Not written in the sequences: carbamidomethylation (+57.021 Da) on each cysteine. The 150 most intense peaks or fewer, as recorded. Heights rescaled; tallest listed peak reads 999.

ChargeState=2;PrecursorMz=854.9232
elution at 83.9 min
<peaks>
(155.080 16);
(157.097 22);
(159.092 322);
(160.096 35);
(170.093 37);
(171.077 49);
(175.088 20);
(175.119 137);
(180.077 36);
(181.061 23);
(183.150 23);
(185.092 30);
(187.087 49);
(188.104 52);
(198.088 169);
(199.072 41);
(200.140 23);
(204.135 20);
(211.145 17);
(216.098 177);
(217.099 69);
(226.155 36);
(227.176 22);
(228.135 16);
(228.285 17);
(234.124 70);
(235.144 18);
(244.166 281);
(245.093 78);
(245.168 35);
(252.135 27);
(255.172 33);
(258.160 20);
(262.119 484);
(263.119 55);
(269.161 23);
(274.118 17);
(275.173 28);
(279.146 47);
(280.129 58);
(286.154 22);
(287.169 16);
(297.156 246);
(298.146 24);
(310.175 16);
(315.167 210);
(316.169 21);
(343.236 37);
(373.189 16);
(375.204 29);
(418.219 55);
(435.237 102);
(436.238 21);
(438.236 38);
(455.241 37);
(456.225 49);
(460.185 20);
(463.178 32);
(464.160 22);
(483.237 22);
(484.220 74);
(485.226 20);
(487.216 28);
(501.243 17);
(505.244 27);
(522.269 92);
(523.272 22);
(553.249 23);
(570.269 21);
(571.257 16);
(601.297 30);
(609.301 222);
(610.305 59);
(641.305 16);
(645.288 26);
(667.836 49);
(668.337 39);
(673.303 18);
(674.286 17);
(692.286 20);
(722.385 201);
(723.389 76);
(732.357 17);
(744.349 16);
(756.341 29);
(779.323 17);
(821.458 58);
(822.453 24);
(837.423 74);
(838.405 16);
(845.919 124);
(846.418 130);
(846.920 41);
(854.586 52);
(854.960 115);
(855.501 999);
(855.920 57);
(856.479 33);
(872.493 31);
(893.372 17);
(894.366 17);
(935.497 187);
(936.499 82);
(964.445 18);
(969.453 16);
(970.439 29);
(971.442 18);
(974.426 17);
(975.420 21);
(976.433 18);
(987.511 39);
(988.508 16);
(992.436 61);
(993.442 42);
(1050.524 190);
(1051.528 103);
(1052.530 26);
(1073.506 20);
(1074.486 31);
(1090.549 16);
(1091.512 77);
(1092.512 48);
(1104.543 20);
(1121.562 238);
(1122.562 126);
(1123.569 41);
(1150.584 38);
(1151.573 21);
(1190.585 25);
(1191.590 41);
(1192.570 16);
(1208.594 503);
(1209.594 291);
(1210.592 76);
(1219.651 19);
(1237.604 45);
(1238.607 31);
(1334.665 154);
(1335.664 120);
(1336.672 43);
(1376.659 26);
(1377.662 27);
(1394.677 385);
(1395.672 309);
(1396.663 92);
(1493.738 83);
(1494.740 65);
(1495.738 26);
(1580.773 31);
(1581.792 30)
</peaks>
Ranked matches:
#1 QSVWSADNVISSPYR - confident, 99%
Mass error: +6.0 ppm; Intensity explained: 54%; Bond coverage: 13 of 14; Order taken from the database: P13-Y14
Labelled peaks:
157.097 SP-CO internal
159.092 imm W
160.096 imm W isotope
175.119 y(1)
185.092 SP internal
188.104 a(2)
198.088 b(2)-H2O
199.072 b(2)-NH3
216.098 b(2)
258.160 VW-CO internal
274.118 WS internal
286.154 VW internal
287.169 a(3)
297.156 b(3)-H2O
315.167 b(3)
316.169 b(3) isotope
373.189 SVW internal
435.237 y(3)
436.238 y(3) isotope
460.185 WSAD internal
483.237 b(4)-H2O
484.220 b(4)-NH3
485.226 b(4)-NH3 isotope
501.243 b(4)
505.244 y(4)-NH3
522.269 y(4)
523.272 y(4) isotope
570.269 b(5)-H2O
571.257 b(5)-NH3
609.301 y(5)
610.305 y(5) isotope
641.305 b(6)-H2O
722.385 y(6)
723.389 y(6) isotope
756.341 b(7)-H2O
821.458 y(7)
845.919 parent-H2O^2+
846.418 parent-H2O^2+ isotope
846.920 parent-H2O^2+ 2nd isotope
935.497 y(8)
936.499 y(8) isotope
969.453 b(9)-H2O
1050.524 y(9)
1051.528 y(9) isotope
1052.530 y(9) 2nd isotope
1104.543 y(10)-NH3
1121.562 y(10)
1122.562 y(10) isotope
1123.569 y(10) 2nd isotope
1190.585 y(11)-H2O
1208.594 y(11)
1209.594 y(11) isotope
1210.592 y(11) 2nd isotope
1376.659 y(12)-H2O
1377.662 y(12)-H2O isotope
1394.677 y(12)
1395.672 y(12) isotope
1493.738 y(13)
1494.740 y(13) isotope
1495.738 y(13) 2nd isotope
1580.773 y(14)

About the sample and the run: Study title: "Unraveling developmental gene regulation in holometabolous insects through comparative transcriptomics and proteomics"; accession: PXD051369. Origin (species): Bombyx mori. Experimental condition: material: whole animal; time: pupa, day 3 post-pupation; stage: pupa. Digestion protease: trypsin. Fragmentation was carried out by HCD, with Orbitrap Exploris 480 as the instrument.